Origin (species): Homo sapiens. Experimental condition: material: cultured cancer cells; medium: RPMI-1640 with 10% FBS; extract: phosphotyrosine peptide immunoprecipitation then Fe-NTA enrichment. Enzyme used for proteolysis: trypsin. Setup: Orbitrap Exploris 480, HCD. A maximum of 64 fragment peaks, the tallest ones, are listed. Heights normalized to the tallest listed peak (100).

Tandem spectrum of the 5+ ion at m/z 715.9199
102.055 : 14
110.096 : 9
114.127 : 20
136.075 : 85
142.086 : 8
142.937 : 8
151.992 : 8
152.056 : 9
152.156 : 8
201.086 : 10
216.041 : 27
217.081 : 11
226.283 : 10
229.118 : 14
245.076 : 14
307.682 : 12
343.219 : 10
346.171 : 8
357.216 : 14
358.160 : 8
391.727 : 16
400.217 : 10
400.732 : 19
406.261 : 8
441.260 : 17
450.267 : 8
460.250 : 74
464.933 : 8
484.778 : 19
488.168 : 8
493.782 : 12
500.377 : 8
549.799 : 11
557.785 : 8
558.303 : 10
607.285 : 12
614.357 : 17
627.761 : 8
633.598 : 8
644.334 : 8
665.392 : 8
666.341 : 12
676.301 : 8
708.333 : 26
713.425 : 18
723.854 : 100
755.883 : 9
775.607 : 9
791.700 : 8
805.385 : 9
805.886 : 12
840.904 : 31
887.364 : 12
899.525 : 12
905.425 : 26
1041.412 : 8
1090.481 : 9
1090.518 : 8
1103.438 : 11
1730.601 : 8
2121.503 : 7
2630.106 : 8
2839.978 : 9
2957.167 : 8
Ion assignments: 460.25 = y4 | 607.29 = y5 | 708.33 = y6 | 406.26 = b1 | 614.36 = b3 | 307.68 = b3^2 | 713.43 = b4 | 357.22 = b4^2 | 400.73 = b5^2 | 899.53 = b6 | 450.27 = b6^2 | 493.78 = b7^2 | 558.30 = b8^2 | 666.34 = b10^2 | 723.85 = b11^2 | 805.39 = b12^2 | 840.90 = b13^2 | 905.43 = b14^2 | 346.17 = y3-17 | 644.33 = y6-64 | 887.36 = y7-64 | 1103.44 = y9-64 | 391.73 = b5-18^2 | 441.26 = b6-18^2 | 484.78 = b7-18^2 | 201.09 = int. AE | 217.08 = int. SE | 229.12 = int. ID | 245.08 = int. DE | 358.16 = int. IDE | 102.06 = imm E | 136.08 = imm Y | 216.04 = imm Y(ph) | 805.89 = b12^2 iso1
Potential peptides:
* [TMTpro]-THAVSVSETDDYAEIIDEEDTY[Phospho]TM[Oxidation]PSTR, very high
Modified residues: a TMTpro tag on the N-terminus, phosphorylation on Y22 and oxidation on M24 | Elemental formula: C141[13C]7H229N34[15N]2O62PS | Backbone bonds with an ion: 15 of 27 | Source protein: Focal adhesion kinase 1 (PTK2, Q05397) | Taxon: Homo sapiens | Observed mass: 3574.563 Da | Order not fixed by the main ion series: H2-A3, T9-D10, I15-Y22, P25-R28